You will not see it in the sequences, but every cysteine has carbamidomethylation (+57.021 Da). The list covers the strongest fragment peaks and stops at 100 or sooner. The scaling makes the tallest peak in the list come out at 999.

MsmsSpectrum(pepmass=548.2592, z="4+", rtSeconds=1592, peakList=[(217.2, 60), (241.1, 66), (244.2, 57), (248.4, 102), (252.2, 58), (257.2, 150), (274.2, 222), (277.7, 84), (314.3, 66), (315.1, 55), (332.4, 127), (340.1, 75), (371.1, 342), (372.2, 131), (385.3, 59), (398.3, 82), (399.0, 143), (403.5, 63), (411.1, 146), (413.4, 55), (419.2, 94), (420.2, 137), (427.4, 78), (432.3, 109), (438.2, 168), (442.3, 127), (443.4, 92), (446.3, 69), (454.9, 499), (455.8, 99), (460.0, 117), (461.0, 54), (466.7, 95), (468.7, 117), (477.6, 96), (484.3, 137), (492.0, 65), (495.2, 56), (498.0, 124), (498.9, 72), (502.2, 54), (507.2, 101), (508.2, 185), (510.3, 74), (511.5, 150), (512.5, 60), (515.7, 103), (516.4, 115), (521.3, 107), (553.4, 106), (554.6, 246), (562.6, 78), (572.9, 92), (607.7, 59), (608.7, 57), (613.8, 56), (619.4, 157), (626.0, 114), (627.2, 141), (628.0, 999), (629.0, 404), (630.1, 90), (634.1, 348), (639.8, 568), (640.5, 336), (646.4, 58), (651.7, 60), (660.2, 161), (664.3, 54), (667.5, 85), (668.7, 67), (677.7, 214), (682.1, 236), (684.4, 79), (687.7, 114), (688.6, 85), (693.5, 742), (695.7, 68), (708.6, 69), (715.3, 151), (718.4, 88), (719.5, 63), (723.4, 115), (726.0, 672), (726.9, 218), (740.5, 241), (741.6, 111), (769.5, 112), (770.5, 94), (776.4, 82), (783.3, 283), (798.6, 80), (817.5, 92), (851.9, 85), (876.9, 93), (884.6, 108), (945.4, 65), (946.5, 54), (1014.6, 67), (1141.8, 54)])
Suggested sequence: LCNTHNPVIEENSEDKYK
Probability: 0.99
PTMs: only the fixed ones
Elemental formula: C92H144N26O34S
Theoretical neutral mass: 2189.0059 Da
Bonds covered: 11 of 17
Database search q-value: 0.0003
Source protein: Lymphocyte antigen 6 family member K (LY6K, A0A4X1UTL0)
Position in protein: 109-126
Protein's organism: Sus scrofa
Measured neutral mass: 2189.008 Da
Order not fixed by the main ion series: N3-T4, I9-E11, S13-E14, K16-K18
Peak identities:
m/z 438.2: y3
m/z 553.4: y4
m/z 769.5: y6
m/z 385.3: y6^2
m/z 442.3: y7^2
m/z 628.0: y10^2
m/z 677.7: y11^2
m/z 726.0: y12^2
m/z 783.3: y13^2
m/z 851.9: y14^2
m/z 639.8: y16^3
m/z 693.5: y17^3
m/z 274.2: b2
m/z 740.5: b6
m/z 468.7: b8^2
m/z 876.9: b15^2
m/z 420.2: y3-H2O
m/z 664.3: y5-H2O
m/z 723.4: b6-NH3
m/z 371.1: b6^2 or b3-NH3
m/z 419.2: b7^2 or y10^3
m/z 682.1: y5 or b17^3
m/z 741.6: b6 13C

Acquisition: The sample is from Sus scrofa domesticus. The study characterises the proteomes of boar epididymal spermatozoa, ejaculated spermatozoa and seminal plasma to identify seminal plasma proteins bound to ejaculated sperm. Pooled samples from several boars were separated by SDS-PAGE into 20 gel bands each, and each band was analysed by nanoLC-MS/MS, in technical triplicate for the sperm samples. Experimental condition: strain: Pietrain; material: epididymal spermatozoa; health: mature fertile; fraction: gel band 18; extract: SDS extraction, SDS-PAGE in-gel tryptic digest. Protein digestion was performed with trypsin. Instrument = LTQ Orbitrap Velos; fragmentation = CID. MS2 resolution: low (0.5 m/z tolerance).